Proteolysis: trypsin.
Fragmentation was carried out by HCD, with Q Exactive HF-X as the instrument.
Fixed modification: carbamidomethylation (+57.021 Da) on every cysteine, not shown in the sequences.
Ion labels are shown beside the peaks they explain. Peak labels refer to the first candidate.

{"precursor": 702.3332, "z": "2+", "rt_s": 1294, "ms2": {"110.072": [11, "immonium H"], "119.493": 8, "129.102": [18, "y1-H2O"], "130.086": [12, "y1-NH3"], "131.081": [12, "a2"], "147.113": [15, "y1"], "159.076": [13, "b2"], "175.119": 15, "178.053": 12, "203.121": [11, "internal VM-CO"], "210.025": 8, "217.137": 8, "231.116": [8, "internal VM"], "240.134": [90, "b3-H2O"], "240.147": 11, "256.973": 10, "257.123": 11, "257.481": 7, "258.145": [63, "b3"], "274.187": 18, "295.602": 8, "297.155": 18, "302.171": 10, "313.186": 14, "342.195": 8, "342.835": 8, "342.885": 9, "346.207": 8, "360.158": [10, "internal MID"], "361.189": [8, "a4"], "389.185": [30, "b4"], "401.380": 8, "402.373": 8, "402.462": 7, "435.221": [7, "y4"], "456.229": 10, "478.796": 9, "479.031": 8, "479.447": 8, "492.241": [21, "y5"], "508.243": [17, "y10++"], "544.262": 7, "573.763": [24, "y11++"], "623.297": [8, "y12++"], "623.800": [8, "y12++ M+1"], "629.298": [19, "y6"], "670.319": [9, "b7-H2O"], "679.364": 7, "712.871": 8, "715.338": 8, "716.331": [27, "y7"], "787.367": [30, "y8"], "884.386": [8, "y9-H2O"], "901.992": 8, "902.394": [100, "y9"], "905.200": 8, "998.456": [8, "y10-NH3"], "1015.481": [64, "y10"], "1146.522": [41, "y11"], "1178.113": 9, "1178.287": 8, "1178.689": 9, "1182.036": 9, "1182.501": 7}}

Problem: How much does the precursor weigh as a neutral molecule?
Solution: Mass (neutral) 1402.652 Da, computed as (m/z − 1.00728) × 2.

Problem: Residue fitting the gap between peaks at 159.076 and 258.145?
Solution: The step is 99.069; valine (V) has residue mass 99.068 and matches it.

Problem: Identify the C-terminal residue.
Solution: Lysine (K)

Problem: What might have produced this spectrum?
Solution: ASVMIDASHGNSSK
Chance of being right: 99%
Also possible: none in contention

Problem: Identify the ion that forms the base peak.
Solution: You are looking at y9 at m/z 902.394, which corresponds to the last 9 residues (DASHGNSSK), charge 1+.

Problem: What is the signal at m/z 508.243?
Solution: What appears at m/z 508.243 is y10++, namely the last 10 residues (IDASHGNSSK), charge 2+.

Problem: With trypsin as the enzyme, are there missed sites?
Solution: Zero.